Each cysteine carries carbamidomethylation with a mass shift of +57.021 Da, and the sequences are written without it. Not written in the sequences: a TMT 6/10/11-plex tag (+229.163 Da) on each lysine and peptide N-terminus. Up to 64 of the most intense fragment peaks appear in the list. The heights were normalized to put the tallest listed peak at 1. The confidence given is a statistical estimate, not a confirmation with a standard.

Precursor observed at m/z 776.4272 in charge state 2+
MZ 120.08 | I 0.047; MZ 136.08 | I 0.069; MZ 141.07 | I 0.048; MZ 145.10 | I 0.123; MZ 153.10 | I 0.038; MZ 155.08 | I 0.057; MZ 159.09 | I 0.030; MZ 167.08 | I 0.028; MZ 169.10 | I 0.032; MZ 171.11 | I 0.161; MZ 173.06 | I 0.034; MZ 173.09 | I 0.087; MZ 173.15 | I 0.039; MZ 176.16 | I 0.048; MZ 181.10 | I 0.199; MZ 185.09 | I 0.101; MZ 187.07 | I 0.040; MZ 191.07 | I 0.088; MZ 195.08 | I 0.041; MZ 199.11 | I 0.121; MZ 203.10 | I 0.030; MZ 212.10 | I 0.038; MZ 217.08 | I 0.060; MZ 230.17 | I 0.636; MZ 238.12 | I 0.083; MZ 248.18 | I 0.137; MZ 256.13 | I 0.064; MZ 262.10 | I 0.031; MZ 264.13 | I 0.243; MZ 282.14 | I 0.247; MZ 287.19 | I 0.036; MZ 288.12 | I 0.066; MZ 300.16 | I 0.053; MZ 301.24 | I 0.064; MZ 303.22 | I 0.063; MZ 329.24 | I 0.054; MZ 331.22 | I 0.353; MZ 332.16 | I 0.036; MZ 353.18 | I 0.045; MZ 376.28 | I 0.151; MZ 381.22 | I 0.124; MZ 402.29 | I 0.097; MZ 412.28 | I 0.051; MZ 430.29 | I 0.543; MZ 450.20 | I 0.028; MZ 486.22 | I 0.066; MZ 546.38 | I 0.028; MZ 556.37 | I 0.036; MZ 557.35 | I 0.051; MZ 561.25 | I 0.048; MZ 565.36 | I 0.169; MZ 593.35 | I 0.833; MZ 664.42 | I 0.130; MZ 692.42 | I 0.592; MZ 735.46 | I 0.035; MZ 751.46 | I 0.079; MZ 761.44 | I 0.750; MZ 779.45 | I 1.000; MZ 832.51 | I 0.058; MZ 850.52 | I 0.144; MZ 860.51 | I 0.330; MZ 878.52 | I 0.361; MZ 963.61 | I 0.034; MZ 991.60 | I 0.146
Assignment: TVYVSVLPTTADG 99%
Monoisotopic mass: 1550.8395 Da; Error: +0.2 ppm; Matched intensity: 82%; Cleavages seen: 9 of 12
Peak labels:
  136.08 imm. Y
  145.10 internal TA-CO
  155.08 internal TA-H2O
  171.11 internal PT-CO
  173.06 y2-H2O+
  173.09 internal TA
  181.10 internal PT-H2O
  185.09 internal TT-H2O
  187.07 internal AD
  191.07 y2+
  199.11 internal PT
  203.10 internal TT
  230.17 tag ion
  262.10 y3+
  282.14 internal PTT-H2O
  288.12 internal TAD
  300.16 internal PTT
  303.22 a1+
  331.22 b1+
  402.29 a2+
  412.28 b2-H2O+
  430.29 b2+
  486.22 internal PTTAD
  561.25 y6+
  565.36 a3+
  593.35 b3+
  664.42 a4+
  692.42 b4+
  751.46 a5+
  761.44 b5-H2O+
  779.45 b5+
  850.52 a6+
  860.51 b6-H2O+
  878.52 b6+
  963.61 a7+
  991.60 b7+

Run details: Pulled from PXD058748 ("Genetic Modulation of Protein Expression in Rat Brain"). The sample was prepared from Rattus norvegicus. Sample details: material: whole brain. Protein digestion was performed with trypsin. Mass spectrometer: Orbitrap Fusion. Fragmentation method: HCD.